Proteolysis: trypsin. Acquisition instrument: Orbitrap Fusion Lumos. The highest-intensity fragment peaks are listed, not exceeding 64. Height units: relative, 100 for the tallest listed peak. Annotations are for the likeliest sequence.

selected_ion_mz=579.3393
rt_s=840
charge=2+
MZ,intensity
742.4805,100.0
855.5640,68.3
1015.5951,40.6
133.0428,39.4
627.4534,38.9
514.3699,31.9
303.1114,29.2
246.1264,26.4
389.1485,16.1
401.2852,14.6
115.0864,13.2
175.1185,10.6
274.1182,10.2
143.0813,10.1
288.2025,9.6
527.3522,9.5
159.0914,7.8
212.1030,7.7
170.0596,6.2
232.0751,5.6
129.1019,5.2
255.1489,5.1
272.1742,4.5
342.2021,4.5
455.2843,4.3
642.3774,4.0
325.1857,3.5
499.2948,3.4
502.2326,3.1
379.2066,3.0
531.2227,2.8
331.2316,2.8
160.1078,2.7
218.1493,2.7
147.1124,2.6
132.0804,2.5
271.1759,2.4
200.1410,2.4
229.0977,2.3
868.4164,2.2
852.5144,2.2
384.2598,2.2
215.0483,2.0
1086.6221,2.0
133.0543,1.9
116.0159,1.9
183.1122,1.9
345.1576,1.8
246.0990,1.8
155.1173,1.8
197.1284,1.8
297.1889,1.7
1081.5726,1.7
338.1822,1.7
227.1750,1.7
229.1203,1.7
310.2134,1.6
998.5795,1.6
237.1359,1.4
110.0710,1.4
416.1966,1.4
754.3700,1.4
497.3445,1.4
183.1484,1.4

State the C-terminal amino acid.
R, that is, arginine.

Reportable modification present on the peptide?
Yes. Modification entry: carbamidomethylation on C3.

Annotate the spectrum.
- 175.1185: y1 +R
- 288.2025: y2 +L
- 401.2852: y3 +I
- 514.3699: y4 +L
- 627.4534: y5 +I
- 742.4805: y6 +D
- 855.5640: y7 +L
- 1015.5951: y8 +C(+57.02)
- 1086.6221: y9 +A
- 143.0813: b2 +AA
- 303.1114: b3 +C(+57.02)
- 416.1966: b4 +L
- 531.2227: b5 +D
- 271.1759: y2-NH3
- 384.2598: y3-NH3
- 497.3445: y4-NH3
- 499.2948: y8-H2O++
- 115.0864: a2
- 227.1750: int(IL)
- 232.0751: int(AC(+57.02))
- 342.2021: int(LDI)
- 345.1576: int(AC(+57.02)L)
- 389.1485: int(C(+57.02)LD)
- 455.2843: int(LDIL)
- 502.2326: int(C(+57.02)LDI)
- 133.0428: imm(C(cam))

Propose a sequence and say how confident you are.
AAC(+57.02)LDILILR
Confidence: 99%

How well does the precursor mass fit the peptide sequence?
Using the theoretical m/z of 579.3392, one obtains an error of +0.2 ppm.